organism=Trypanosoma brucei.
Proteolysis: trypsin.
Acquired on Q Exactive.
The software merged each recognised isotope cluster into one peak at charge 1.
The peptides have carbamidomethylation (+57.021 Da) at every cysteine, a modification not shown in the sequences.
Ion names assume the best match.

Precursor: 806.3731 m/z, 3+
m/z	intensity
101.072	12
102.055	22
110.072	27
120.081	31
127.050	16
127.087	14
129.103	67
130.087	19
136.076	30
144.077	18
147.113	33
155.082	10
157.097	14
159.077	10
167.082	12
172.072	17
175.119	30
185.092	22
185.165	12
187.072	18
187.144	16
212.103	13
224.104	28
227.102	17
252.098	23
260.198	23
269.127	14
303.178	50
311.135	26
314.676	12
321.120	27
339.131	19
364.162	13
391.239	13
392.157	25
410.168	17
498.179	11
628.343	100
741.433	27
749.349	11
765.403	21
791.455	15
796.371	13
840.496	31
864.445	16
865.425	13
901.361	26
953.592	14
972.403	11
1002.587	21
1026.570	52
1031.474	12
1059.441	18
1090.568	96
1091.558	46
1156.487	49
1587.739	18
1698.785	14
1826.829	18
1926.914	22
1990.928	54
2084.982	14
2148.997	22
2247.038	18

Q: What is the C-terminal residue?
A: That is lysine (K).

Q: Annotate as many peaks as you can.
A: 1090.568 (y9), 129.103 (y1-H2O), 1990.928 (y16), 1026.570 (y9-CH4SO), 147.113 (y1), 120.081 (imm(F)), 110.072 (imm(H)), 252.098 (b3-NH3), 260.198 (y2), 2148.997 (y18), 102.055 (imm(E)), 765.403 (y6), 130.087 (y1-NH3), 339.131 (b4-NH3), 1826.829 (y15-NH3), 144.077 (a2), 1587.739 (y13), 410.168 (b5-NH3), 172.072 (b2), 1698.785 (y14-NH3), 269.127 (b3), 391.239 (y3), 101.072 (imm(Q)), 749.349 (y19^3+), 498.179 (int(HMND))

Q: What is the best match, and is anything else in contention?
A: {"NGPSAFQQHMNDPEVM[+15.9949]NLMLK": "98%"}